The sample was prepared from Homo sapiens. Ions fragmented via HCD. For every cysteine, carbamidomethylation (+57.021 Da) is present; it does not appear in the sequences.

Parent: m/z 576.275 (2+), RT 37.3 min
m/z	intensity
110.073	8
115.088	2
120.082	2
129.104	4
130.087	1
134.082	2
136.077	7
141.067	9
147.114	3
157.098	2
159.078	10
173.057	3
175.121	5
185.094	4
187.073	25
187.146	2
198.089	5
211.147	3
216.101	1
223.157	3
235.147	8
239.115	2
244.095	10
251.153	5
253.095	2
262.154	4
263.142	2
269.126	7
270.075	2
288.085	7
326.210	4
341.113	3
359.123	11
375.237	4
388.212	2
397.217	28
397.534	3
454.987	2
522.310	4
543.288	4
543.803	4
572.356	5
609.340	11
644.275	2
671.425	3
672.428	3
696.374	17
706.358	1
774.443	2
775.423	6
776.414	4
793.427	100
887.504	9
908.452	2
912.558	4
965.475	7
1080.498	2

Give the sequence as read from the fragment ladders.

The precursor ion (m/z 576.275, charge 2+) has a neutral mass of 1150.535 Da.

y ions: C-terminus first, starting mass water plus a proton (19.018):
y1 175.121: +156.103 = R
y2 262.154: +87.033 = S
y3 375.237: +113.083 = L/I
y4 522.310: +147.073 = F
y5 609.340: +87.030 = S
y6 696.374: +87.034 = S
y7 793.427: +97.053 = P
y8 908.452: +115.025 = D
y9 965.475: +57.023 = G
y10 1080.498: +115.023 = D
Taking the last y ion from MH+ leaves 71.04 = A

b-ion series, N-terminus onward, starting at 1.007 (a proton):
b? 187.073: +186.066 = a gap that fits W, or A + D, or E + G (order open)
b? 244.095: +57.022 = G
b? 359.123: +115.028 = D

The matching sequence is ADGDPSSFLSR, which has a calculated mass of 1150.525 Da. The mass differences alone cannot distinguish L from I.

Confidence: 99%
Labelled peaks:
y7	793.427
y7^2	397.217
b2	187.073
y6	696.374
b4	359.123
y5	609.340
b3	244.095
a2	159.078
internal-DGD	288.085
y9	965.475
y7-H2O	775.423
y1	175.121
y4	522.310
y3	375.237
y2	262.154
internal-PS	185.094
b4-H2O	341.113
internal-DG	173.057
y8	908.452
immonium F	120.082
internal-PS-CO	157.098
y7-H2O^2	388.212
y10	1080.498
a3	216.101